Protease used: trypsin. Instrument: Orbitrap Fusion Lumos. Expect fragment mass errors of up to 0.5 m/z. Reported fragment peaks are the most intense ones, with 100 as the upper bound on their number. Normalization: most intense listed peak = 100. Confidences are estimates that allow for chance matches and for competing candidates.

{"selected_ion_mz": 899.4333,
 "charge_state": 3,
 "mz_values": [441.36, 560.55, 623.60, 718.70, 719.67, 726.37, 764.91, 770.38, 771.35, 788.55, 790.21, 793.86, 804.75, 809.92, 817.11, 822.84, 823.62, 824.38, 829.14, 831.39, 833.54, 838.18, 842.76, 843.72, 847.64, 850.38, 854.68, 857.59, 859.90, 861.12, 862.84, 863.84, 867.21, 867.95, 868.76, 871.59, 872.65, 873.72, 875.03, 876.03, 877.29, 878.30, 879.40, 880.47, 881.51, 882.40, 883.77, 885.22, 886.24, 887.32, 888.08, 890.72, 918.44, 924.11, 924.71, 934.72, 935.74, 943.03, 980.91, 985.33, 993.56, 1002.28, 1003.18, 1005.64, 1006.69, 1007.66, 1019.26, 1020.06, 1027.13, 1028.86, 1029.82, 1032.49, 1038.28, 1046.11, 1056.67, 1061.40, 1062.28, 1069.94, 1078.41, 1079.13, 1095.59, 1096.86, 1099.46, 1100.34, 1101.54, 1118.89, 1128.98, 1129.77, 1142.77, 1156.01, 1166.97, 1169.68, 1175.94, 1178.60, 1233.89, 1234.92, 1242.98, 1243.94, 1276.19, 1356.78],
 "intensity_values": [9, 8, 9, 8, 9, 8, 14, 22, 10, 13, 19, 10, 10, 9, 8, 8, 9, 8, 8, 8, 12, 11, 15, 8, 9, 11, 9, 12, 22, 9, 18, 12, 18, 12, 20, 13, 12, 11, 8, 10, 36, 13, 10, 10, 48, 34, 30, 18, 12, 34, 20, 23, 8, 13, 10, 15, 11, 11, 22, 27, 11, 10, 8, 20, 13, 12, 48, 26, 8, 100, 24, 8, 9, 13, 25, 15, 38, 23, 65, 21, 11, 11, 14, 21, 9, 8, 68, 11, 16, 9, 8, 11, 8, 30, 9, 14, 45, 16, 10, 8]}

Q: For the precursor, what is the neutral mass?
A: 2695.278 Da, found by subtracting 1.00728 from the m/z and multiplying the difference by 3.

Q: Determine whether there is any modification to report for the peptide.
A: No modifications to list.

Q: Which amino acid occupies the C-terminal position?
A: The residue is lysine (K).

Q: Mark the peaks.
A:
b4 441.36
b15++ 790.21
y16++ 877.29
y8 918.44
y17++ 934.72
y19++ 1028.86
y20++ 1078.41
y21++ 1128.98
y23++ 1242.98

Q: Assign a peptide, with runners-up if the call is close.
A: {"VIEVTVSTDPDHAVDISDDEPTDVK": "99%"}

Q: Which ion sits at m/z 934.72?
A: m/z 934.72 is y17++: the last 17 residues (DPDHAVDISDDEPTDVK), charge 2+.

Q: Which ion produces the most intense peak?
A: Peak m/z 1028.86 -> y19++: the last 19 residues (STDPDHAVDISDDEPTDVK), charge 2+.

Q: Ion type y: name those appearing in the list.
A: y8, y16, y17, y19, y20, y21 and y23.

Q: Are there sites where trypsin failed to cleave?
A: Count: 0.